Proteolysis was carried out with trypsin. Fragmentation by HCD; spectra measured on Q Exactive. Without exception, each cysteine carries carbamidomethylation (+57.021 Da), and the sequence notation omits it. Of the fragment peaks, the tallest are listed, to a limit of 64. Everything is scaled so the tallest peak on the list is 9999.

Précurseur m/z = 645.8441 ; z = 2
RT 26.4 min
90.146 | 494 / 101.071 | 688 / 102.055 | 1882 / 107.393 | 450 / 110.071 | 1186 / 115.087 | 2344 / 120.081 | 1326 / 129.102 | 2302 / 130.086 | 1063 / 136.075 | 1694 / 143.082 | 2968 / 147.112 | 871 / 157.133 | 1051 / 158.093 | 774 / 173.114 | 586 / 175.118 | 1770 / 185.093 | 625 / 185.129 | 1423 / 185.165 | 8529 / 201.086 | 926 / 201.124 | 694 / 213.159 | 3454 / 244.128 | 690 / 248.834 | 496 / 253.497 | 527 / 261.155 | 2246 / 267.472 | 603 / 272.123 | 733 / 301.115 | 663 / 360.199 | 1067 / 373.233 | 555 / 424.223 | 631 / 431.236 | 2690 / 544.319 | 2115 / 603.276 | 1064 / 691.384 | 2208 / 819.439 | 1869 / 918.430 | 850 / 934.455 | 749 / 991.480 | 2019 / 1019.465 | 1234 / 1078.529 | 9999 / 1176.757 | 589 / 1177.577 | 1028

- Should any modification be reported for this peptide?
  None.

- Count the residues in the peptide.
  Number of residues: 13.

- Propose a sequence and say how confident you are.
  1. IVSGDQFIAGGAR, secure, 99%

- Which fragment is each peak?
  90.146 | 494 ? / 101.071 | 688 immonium Q / 102.055 | 1882 ? / 107.393 | 450 ? / 110.071 | 1186 ? / 115.087 | 2344 ? / 120.081 | 1326 immonium F / 129.102 | 2302 ? / 130.086 | 1063 ? / 136.075 | 1694 ? / 143.082 | 2968 ? / 147.112 | 871 ? / 157.133 | 1051 int(IA-CO) / 158.093 | 774 y1-NH3 / 173.114 | 586 ? / 175.118 | 1770 y1 / 185.093 | 625 ? / 185.129 | 1423 int(IA) / 185.165 | 8529 a2 / 201.086 | 926 ? / 201.124 | 694 ? / 213.159 | 3454 b2 / 244.128 | 690 int(VSG) / 248.834 | 496 ? / 253.497 | 527 ? / 261.155 | 2246 ? / 267.472 | 603 ? / 272.123 | 733 ? / 301.115 | 663 int(GDQ) / 360.199 | 1067 y4 / 373.233 | 555 ? / 424.223 | 631 ? / 431.236 | 2690 y5 / 544.319 | 2115 y6 / 603.276 | 1064 ? / 691.384 | 2208 y7 / 819.439 | 1869 y8 / 918.430 | 850 ? / 934.455 | 749 ? / 991.480 | 2019 y10 / 1019.465 | 1234 ? / 1078.529 | 9999 y11 / 1176.757 | 589 ? / 1177.577 | 1028 y12

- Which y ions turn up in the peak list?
  y1, y4, y5, y6, y7, y8, y10, y11 and y12.

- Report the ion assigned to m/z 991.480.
  The ion y10 accounts for m/z 991.480: the last 10 residues (GDQFIAGGAR), charge 1+.